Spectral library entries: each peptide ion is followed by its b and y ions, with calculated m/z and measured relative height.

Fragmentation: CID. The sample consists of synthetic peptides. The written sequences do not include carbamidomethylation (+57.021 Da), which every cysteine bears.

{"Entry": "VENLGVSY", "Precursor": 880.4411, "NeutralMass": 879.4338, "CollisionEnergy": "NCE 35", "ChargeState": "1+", "mz_values": [343.161, 368.182, 425.203, 456.245, 513.267, 538.287, 612.335, 652.330, 699.367], "intensity_values": [0.08, 0.02, 0.02, 0.11, 0.18, 0.11, 1.00, 0.18, 0.35], "assignment": ["b3", "y3", "y4", "b4", "b5", "y5", "b6", "y6", "b7"]}

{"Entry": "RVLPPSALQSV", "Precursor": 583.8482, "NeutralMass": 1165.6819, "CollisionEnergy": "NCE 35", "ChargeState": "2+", "mz_values": [205.118, 256.177, 333.177, 361.221, 369.261, 417.763, 446.261, 466.314, 481.793, 517.298, 525.309, 650.398, 701.383, 721.436, 798.436, 834.520, 911.520, 962.578], "intensity_values": [0.08, 0.02, 0.06, 0.03, 0.89, 0.17, 0.05, 0.04, 0.27, 0.03, 1.00, 0.04, 0.02, 0.18, 0.79, 0.19, 0.02, 0.24], "assignment": ["y2", "b2", "y3", "b7^2+", "b3", "b8^2+", "y4", "b4", "b9^2+", "y5", "b10^2+", "b6", "y7", "b7", "y8", "b8", "y9", "b9"]}

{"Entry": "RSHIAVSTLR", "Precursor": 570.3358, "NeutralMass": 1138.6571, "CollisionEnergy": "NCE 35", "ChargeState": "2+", "mz_values": [175.119, 244.140, 283.164, 288.203, 332.698, 376.214, 381.199, 389.251, 426.738, 448.769, 476.283, 483.280, 492.285, 494.283, 565.320, 575.351, 646.388, 664.389, 751.421, 759.472, 852.469, 896.531, 965.553, 983.563], "intensity_values": [0.39, 0.09, 0.13, 0.09, 0.26, 0.04, 0.17, 0.04, 0.13, 0.26, 0.22, 0.09, 0.17, 0.26, 0.17, 0.09, 0.57, 0.57, 0.17, 0.43, 0.30, 0.61, 0.91, 1.00], "assignment": ["y1", "b2", "b5^2+", "y2", "b6^2+", "b7^2+", "b3", "y3", "b8^2+", "y8^2+", "y4", "b9^2+", "y9^2+", "b4", "b5", "y5", "y6", "b6", "b7", "y7", "b8", "y8", "b9", "y9"]}

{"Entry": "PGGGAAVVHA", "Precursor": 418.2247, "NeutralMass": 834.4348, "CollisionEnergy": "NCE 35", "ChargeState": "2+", "mz_values": [155.081, 212.103, 227.114, 269.124, 312.677, 326.182, 340.162, 341.188, 373.701, 411.199, 425.251, 496.288, 510.267, 567.325, 609.336, 624.346, 681.368, 738.389], "intensity_values": [0.13, 0.08, 0.40, 0.08, 0.08, 0.22, 0.21, 0.04, 1.00, 0.11, 0.09, 0.29, 0.35, 0.09, 0.64, 0.09, 0.47, 0.66], "assignment": ["b2", "b3", "y2", "b4", "y7^2+", "y3", "b5", "y8^2+", "b9^2+", "b6", "y4", "y5", "b7", "y6", "b8", "y7", "y8", "y9"]}

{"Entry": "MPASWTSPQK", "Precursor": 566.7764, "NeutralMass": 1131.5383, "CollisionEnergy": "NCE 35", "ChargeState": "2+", "mz_values": [229.101, 300.138, 372.224, 373.695, 387.170, 417.211, 452.730, 459.256, 501.256, 560.304, 573.249, 674.297, 746.383, 761.329, 833.415, 858.381, 904.452, 986.440, 1001.505], "intensity_values": [0.12, 0.17, 0.15, 0.10, 0.12, 0.10, 0.12, 0.29, 0.98, 1.00, 0.07, 0.24, 0.39, 0.12, 0.41, 0.07, 0.34, 0.22, 0.37], "assignment": ["b2", "b3", "y3", "y6^2+", "b4", "y7^2+", "y8^2+", "y4", "y9^2+", "y5", "b5", "b6", "y6", "b7", "y7", "b8", "y8", "b9", "y9"]}

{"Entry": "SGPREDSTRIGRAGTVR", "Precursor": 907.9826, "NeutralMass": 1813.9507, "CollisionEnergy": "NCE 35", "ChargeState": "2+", "mz_values": [398.215, 503.294, 527.257, 543.828, 642.284, 659.395, 729.316, 820.927, 830.364, 864.467, 1156.571, 1173.681, 1288.708], "intensity_values": [0.16, 0.03, 0.23, 0.16, 0.55, 0.10, 0.06, 1.00, 0.84, 0.06, 0.10, 0.32, 0.16], "assignment": ["b4", "y5", "b5", "y10^2+", "b6", "y6", "b7", "b16^2+", "b8", "y16^2+", "b11", "y11", "y12"]}

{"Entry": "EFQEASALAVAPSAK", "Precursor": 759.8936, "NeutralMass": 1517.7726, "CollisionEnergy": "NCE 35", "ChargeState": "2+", "mz_values": [305.182, 402.235, 473.272, 572.340, 605.257, 621.838, 643.377, 692.289, 827.499, 876.410, 914.531, 947.447, 985.568, 1046.515, 1114.610, 1117.552], "intensity_values": [0.04, 0.96, 0.75, 0.31, 0.08, 0.04, 0.37, 0.04, 0.14, 0.20, 0.18, 0.29, 0.12, 0.51, 0.06, 1.00], "assignment": ["y3", "y4", "y5", "y6", "b5", "y13^2+", "y7", "b6", "y9", "b8", "y10", "b9", "y11", "b10", "y12", "b11"]}

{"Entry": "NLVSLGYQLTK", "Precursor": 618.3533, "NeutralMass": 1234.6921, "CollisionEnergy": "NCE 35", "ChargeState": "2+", "mz_values": [228.134, 248.160, 327.203, 361.245, 411.740, 414.235, 489.303, 504.790, 527.319, 561.332, 584.340, 652.366, 709.388, 747.404, 822.472, 875.462, 909.504, 988.546, 1008.572, 1089.594], "intensity_values": [0.15, 0.06, 0.38, 0.05, 0.02, 0.07, 0.08, 0.08, 0.10, 0.03, 0.10, 0.16, 0.58, 0.03, 0.15, 0.04, 1.00, 0.08, 0.55, 0.08], "assignment": ["b2", "y2", "b3", "y3", "y7^2+", "b4", "y4", "y9^2+", "b5", "y10^2+", "b6", "y5", "y6", "b7", "y7", "b8", "y8", "b9", "y9", "b10"]}